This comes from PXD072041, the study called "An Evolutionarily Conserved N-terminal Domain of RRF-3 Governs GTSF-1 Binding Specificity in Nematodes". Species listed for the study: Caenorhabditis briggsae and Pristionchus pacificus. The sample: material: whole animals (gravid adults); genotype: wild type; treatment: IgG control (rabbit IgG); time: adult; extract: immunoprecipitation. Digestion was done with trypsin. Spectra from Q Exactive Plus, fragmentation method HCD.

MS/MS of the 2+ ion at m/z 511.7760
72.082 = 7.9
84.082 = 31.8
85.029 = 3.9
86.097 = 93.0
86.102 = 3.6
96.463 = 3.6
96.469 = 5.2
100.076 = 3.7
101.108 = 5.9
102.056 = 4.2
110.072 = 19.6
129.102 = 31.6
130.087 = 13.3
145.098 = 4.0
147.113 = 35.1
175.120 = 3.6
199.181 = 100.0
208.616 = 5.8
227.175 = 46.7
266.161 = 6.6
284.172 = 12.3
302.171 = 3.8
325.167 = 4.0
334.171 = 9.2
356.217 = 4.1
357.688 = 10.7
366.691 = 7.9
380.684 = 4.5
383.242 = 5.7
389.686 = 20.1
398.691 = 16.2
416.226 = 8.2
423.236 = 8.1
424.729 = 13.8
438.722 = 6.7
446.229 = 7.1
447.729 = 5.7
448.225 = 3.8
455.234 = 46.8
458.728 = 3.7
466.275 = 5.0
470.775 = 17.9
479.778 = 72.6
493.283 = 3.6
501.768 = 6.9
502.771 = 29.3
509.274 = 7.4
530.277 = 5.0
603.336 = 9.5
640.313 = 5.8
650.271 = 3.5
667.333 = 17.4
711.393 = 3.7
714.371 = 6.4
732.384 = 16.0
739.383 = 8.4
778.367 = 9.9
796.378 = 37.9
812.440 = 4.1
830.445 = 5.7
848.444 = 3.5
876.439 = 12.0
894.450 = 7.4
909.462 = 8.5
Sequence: LLEHM(ox)VHK
Estimated confidence: firm, 99%
Modifications: oxidation on M5
Elemental formula: C45H75N13O12S
Mass error: -0.4 ppm
Backbone bonds with an ion: 7 of 7
Source protein: Ucr-1 (WBGene00111182, A0A2A6CQV5)
Location: 78-85
Measured neutral mass: 1021.537 Da
Explained peaks: 199.18 = a2, 86.10 = immonium L/I, 479.78 = precursor-CH4SO^2, 455.23 = y7^2, 227.18 = b2, 796.38 = y6, 147.11 = y1, 84.08 = immonium K-NH3, 129.10 = y1-H2O, 502.77 = precursor-H2O^2, 389.69 = y6-H2O^2, 110.07 = immonium H, 667.33 = y5, 398.69 = y6^2, 732.38 = y6-CH4SO, 130.09 = y1-NH3, 284.17 = y2, 876.44 = b7, 778.37 = y6-H2O, 603.34 = y5-CH4SO, 334.17 = y5^2, 909.46 = y7, 739.38 = b6, 423.24 = y7-CH4SO^2, 72.08 = immonium V, 366.69 = y6-CH4SO^2, 446.23 = y7-H2O^2, 438.72 = b7^2, 266.16 = y2-H2O, 101.11 = immonium K, 640.31 = b5, 383.24 = y3, 466.28 = y4-CH4SO, 530.28 = y4, 102.06 = immonium E, 812.44 = b7-CH4SO, 356.22 = b3, 302.17 = y5-CH4SO^2, 493.28 = b4, 848.44 = a7